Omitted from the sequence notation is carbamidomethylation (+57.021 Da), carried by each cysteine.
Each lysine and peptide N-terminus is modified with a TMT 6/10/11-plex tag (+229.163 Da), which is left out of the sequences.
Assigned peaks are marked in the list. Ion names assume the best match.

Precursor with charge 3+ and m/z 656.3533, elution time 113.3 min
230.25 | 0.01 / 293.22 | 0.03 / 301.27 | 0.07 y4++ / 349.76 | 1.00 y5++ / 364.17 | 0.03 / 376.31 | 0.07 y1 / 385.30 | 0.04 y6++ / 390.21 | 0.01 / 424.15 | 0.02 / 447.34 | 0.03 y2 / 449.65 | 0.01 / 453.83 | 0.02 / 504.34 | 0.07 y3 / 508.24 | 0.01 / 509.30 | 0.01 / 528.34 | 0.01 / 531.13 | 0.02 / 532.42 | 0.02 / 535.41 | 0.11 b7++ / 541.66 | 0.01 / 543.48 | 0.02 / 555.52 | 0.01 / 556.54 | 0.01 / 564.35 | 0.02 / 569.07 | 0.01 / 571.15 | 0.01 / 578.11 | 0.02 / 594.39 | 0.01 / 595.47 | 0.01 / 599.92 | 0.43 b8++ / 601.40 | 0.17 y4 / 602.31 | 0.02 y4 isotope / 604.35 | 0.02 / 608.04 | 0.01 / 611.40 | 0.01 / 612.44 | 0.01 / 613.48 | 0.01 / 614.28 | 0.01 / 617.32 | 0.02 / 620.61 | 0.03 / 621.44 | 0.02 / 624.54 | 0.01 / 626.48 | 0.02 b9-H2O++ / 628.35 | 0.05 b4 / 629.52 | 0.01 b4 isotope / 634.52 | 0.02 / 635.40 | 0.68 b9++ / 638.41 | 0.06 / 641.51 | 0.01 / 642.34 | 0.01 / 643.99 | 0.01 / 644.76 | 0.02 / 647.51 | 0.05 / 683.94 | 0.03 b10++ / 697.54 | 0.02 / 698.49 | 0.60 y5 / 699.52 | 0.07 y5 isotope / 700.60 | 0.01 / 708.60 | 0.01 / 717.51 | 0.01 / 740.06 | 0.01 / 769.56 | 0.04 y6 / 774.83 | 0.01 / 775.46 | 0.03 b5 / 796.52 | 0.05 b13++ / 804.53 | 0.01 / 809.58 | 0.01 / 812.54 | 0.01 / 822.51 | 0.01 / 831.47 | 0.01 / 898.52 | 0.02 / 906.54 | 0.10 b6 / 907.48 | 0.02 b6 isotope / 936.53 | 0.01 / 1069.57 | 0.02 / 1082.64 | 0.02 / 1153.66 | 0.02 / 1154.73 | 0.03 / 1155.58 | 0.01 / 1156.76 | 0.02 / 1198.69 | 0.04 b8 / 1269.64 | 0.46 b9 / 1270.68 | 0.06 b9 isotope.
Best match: NGLNFMYEAPPGAK
Chance of being right: 99%
Monoisotopic mass: 1966.0388 Da | Precursor mass error: -0.4 ppm | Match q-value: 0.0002 | Protein: Corepressor interacting with RBPJ 1 (CIR1, Q86X95)

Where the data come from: The sample is from Homo sapiens. Experimental condition: run type: fraction series; strain: Jurkat; material: cells; health: T-cell acute lymphoblastic leukemia cell line; time: 4 hours; tmt channels: vehicle (DMSO) x3, ALV1 1 µM, ALV2 1 µM; fraction: 23. Digestion of the proteins employed trypsin. Tandem mass spectra were obtained on Orbitrap Fusion Lumos by means of CID fragmentation. Expect fragment mass errors of up to 0.5 m/z.